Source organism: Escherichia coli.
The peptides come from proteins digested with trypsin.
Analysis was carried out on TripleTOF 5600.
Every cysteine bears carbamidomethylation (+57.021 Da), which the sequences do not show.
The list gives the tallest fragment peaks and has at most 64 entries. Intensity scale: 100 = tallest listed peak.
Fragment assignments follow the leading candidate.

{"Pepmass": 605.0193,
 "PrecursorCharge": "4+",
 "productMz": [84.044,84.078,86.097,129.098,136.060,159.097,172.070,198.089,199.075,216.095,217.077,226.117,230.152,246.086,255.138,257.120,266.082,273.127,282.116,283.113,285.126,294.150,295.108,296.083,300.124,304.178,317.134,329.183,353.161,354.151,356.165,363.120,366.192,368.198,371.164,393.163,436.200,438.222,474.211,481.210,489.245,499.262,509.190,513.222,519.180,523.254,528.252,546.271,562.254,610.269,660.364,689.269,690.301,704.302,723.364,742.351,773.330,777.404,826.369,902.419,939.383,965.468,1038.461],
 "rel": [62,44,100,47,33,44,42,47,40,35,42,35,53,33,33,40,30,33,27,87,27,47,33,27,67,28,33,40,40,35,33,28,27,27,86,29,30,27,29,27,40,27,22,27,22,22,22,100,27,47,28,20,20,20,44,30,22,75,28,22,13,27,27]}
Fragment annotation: 294.150 (y2) | 610.269 (y6) | 723.364 (y7) | 562.254 (y22++++) | 172.070 (b2) | 371.164 (b4) | 742.351 (b8) | 230.152 (y2-CH4SO) | 546.271 (y6-CH4SO) | 282.116 (b3-H2O) | 353.161 (b4-H2O) | 826.369 (b9-NH3) | 329.183 (internal NTI) | 84.044 (E-H2O immonium) | 86.097 (L/I immonium)
Assignment: NGQAVGTNTIGSSEACM[+15.9949]LGGMAM[+15.9949]K
Confidence: 75%
Alternative assignments: NGQAVGTNTIGSSEACM[+15.9949]LGGM[+15.9949]AMK (prob. 15%)
The peaks do not settle the modification site.
Measured neutral mass: 2416.048 Da